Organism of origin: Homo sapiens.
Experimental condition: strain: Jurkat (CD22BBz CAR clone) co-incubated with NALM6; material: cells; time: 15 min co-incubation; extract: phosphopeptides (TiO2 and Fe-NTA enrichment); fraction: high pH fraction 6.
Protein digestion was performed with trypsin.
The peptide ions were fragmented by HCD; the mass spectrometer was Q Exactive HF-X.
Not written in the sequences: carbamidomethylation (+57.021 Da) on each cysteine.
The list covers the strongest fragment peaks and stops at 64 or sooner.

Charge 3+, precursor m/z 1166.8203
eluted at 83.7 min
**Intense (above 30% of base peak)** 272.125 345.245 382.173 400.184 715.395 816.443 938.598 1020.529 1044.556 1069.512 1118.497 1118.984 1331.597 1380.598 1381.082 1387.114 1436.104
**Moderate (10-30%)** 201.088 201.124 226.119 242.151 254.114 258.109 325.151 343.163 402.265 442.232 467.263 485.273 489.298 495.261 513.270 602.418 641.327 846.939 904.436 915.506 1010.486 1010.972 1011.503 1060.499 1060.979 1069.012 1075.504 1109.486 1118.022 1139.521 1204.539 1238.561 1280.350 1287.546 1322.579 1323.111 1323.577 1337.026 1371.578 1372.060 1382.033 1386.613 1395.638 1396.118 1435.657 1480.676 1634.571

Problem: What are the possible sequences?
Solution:
1. EAAAGIQWS(+79.97)EEET(+79.97)EDEEEEK(+4.03)EVTPESGPPK(+4.03)	0.99

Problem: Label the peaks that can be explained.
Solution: 345.25 [y3] | 402.27 [y4] | 489.30 [y5] | 715.40 [y7] | 816.44 [y8] | 915.51 [y9] | 1044.56 [y10] | 904.44 [y16(2+)] | 201.09 [b2] | 272.13 [b3] | 343.16 [b4] | 400.18 [b5] | 513.27 [b6] | 641.33 [b7] | 1010.49 [y18-H3PO4(2+)] | 1139.52 [y20-H3PO4(2+)] | 1287.55 [y22-H3PO4(2+)] | 254.11 [b3-H2O] | 325.15 [b4-H2O] | 382.17 [b5-H2O] | 495.26 [b6-H2O] | 485.27 [a6] | 201.12 [VT internal] | 242.15 [IQ internal]

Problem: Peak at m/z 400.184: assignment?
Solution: That's b5 at m/z 400.184, in other words the first 5 residues (EAAAG), charge 1+.